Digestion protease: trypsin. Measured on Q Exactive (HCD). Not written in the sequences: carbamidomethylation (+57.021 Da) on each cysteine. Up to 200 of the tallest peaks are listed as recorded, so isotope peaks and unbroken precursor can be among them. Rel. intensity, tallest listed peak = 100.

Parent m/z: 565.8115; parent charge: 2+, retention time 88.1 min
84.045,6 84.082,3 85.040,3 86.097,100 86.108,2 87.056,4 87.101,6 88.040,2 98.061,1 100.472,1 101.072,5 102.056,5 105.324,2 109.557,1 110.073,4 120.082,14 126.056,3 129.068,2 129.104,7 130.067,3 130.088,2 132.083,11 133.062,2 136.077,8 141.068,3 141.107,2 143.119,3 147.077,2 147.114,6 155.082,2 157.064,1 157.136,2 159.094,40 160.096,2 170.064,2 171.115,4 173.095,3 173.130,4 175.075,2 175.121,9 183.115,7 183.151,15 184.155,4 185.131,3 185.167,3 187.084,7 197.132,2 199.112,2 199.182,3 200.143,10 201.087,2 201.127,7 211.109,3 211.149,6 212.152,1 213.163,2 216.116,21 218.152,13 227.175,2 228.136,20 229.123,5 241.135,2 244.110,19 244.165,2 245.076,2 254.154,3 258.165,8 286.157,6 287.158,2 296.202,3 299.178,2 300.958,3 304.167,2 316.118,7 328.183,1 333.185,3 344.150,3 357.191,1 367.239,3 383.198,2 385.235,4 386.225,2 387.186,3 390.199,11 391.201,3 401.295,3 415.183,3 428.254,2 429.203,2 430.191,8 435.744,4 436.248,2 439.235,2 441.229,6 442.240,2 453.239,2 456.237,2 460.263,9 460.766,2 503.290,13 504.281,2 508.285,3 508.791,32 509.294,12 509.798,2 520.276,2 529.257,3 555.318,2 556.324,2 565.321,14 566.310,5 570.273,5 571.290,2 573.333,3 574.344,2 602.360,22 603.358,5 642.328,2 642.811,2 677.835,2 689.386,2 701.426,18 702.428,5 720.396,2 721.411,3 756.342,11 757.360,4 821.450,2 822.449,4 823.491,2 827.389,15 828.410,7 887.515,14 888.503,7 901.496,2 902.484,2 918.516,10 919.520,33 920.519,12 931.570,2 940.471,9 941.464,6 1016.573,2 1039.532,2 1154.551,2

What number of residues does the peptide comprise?
10 residues.

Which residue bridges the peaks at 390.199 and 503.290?
The spacing comes out at 113.091. That corresponds to leucine or isoleucine (L/I), residue mass 113.084.

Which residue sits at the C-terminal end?
Lysine (K).

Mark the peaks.
84.082 = imm(K-NH3), 86.097 = imm(L/I), 87.101 = imm(L/I) isotope, 88.040 = imm(D), 129.104 = y1-H2O, 130.088 = y1-NH3, 143.119 = internal-IG-CO, 147.114 = y1, 159.094 = imm(W), 160.096 = imm(W) isotope, 171.115 = internal-IG, 185.167 = internal-VI-CO, 200.143 = y2-H2O, 201.127 = y2-NH3, 213.163 = internal-VI, 216.116 = a2, 218.152 = y2, 244.110 = b2, 258.165 = internal-WV-CO, 286.157 = internal-WV, 287.158 = internal-WV isotope, 333.185 = y3, 390.199 = y4, 391.201 = y4 isotope, 430.191 = b3, 435.744 = y8-NH3^2+, 436.248 = y8-NH3^2+ isotope, 503.290 = y5, 529.257 = b4, 602.360 = y6, 603.358 = y6 isotope, 701.426 = y7, 702.428 = y7 isotope, 887.515 = y8

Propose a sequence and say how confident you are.
* GWWVVIGDAK (confidence 99%)